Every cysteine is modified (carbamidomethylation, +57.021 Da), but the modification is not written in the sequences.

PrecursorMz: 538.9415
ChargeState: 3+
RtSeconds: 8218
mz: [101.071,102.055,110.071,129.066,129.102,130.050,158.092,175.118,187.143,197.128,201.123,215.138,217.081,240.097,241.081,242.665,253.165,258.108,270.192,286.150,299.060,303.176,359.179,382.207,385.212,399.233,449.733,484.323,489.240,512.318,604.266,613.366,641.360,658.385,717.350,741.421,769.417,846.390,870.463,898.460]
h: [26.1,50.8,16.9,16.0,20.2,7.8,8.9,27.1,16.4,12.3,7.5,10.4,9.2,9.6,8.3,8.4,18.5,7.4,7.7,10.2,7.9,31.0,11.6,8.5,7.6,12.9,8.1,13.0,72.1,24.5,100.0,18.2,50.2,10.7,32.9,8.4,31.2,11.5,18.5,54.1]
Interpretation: IRELEQELDGEQR (prob. 0.99)
PTMs: none; Molecular formula: C66H111N21O26; Error: +1.1 ppm; Bond coverage: 10 of 12; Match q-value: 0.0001; From protein: BMA-MYO-3 (Bma-myo-3, A0A1P6BIP7); Measured neutral mass: 1613.803 Da; Stretches of unproven order: I1-R2, G10-E11
Labelled peaks: 101.071: immonium Q, 102.055: immonium E, 158.092: y1-NH3, 175.118: y1, 240.097: internal-EQ-H2O, 253.165: b2-NH3, 258.108: internal-EQ, 270.192: b2, 286.150: y2-NH3, 303.176: y2, 359.179: y6++, 382.207: b3-NH3, 385.212: b6++, 399.233: b3, 449.733: b7++, 484.323: a4, 489.240: y4, 512.318: b4, 604.266: y5, 613.366: a5, 641.360: b5, 717.350: y6, 741.421: a6, 769.417: b6, 846.390: y7, 870.463: a7, 898.460: b7

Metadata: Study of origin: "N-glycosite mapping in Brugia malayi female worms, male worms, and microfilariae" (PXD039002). The sample material stems from Brugia malayi. Sample conditions: material: whole worms; time: adult male; treatment: PNGase F deglycosylation in 18O water; extract: total tryptic peptides (no enrichment). Digest: trypsin. Instrument for these spectra: Q Exactive.